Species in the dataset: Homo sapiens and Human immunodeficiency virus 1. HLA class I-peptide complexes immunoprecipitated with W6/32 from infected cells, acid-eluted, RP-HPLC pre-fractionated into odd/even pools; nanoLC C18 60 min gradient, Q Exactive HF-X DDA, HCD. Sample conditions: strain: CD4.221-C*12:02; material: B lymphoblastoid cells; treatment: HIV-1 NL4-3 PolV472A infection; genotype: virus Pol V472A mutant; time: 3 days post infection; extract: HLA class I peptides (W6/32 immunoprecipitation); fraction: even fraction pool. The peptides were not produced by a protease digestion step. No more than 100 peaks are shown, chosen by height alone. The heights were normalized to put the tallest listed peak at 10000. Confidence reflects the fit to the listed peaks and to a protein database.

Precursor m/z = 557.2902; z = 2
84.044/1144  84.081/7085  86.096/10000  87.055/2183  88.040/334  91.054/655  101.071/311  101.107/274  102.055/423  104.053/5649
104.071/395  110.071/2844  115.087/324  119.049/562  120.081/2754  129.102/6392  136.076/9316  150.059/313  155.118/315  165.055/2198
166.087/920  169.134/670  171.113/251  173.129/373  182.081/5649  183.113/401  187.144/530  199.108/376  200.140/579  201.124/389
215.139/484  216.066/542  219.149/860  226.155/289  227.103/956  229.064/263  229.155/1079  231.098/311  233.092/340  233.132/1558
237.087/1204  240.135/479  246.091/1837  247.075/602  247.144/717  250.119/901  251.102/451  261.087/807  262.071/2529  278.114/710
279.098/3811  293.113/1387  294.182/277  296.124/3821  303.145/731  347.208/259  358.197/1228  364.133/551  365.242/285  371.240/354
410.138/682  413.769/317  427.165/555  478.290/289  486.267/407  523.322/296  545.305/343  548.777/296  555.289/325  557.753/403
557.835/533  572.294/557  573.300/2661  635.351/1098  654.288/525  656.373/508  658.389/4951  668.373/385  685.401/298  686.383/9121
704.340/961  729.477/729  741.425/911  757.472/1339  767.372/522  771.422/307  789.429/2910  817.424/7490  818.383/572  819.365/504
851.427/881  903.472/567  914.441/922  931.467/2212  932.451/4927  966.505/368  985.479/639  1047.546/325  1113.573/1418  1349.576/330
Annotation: 166.087: y1 | 303.145: y2 | 654.288: y5 | 767.372: y6 | 914.441: y7 | 985.479: y8 | 200.140: b2 | 347.208: b3 | 183.113: b2-NH3 | 931.467: b8-NH3 | 101.107: a1 | 548.777: prec-NH3++ | 1113.573: prec | 84.081: Imm-K-NH3 | 86.096: Imm-L/I | 110.071: Imm-H | 120.081: Imm-F | 136.076: Imm-Y
Top candidate: KAFLYSTHF
Conf.: moderate
Close rivals: KAFWGTEKF, very weak
More than one sequence is compatible with the scan.
Precursor neutral mass: 1112.566 Da
Likely co-fragmented peptide: ITRDSIMNY, 2+, precursor 556.77. Ions: 182.081: y1 | 215.139: b2 | 296.124: y2 | 371.240: b3 | 427.165: y3 | 486.267: b4 | 573.300: b5 | 686.383: b6 | 817.424: b7